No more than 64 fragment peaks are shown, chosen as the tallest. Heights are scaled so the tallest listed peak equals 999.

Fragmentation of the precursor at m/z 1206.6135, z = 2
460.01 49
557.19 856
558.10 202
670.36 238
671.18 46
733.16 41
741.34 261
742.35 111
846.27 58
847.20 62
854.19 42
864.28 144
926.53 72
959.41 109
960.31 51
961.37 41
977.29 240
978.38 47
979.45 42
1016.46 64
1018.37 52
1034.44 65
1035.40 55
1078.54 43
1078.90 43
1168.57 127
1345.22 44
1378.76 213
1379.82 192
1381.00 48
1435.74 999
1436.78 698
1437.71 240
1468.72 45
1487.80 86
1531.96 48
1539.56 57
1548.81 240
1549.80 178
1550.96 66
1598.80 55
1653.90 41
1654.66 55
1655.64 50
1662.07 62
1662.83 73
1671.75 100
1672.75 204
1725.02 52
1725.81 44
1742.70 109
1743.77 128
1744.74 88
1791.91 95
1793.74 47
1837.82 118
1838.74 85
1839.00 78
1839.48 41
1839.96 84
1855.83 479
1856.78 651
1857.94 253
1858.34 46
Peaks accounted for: 557.19 y5+; 558.10 y5+ isotope; 670.36 y6+; 671.18 y6+ isotope; 733.16 b6-H2O+; 741.34 y7+; 742.35 y7+ isotope; 846.27 b7-H2O+; 847.20 b7-NH3+; 864.28 b7+; 959.41 b8-H2O+; 977.29 b8+; 978.38 b8+ isotope; 1016.46 b9-H2O+; 1034.44 b9+; 1168.57 y11+; 1378.76 y13+; 1379.82 y13+ isotope; 1435.74 y14+; 1436.78 y14+ isotope; 1487.80 b13+; 1548.81 y15+; 1549.80 y15+ isotope; 1654.66 b15-NH3+; 1655.64 b15-NH3+ isotope; 1671.75 b15+; 1742.70 b16+; 1743.77 b16+ isotope; 1837.82 b17-H2O+; 1838.74 b17-H2O+ isotope; 1855.83 b17+; 1856.78 b17+ isotope
Potential peptides:
1. EQFGC(cam)EIIGPINEAIAIPGLDR 99%
Modifications: carbamidomethylation on C5 | Formula: C106H170N28O34S | Monoisotopic mass: 2411.2155 Da | Bonds covered: 8 of 21 | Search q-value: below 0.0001

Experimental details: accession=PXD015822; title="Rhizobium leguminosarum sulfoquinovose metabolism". The biological material was derived from Rhizobium cf. leguminosarum. Sample conditions: material: whole cell lysate; treatment: sulfoquinovose. Proteins were digested with trypsin. Run on LTQ Orbitrap Elite, fragmented with CID. Fragment masses are of low resolution, good to about 0.5 m/z.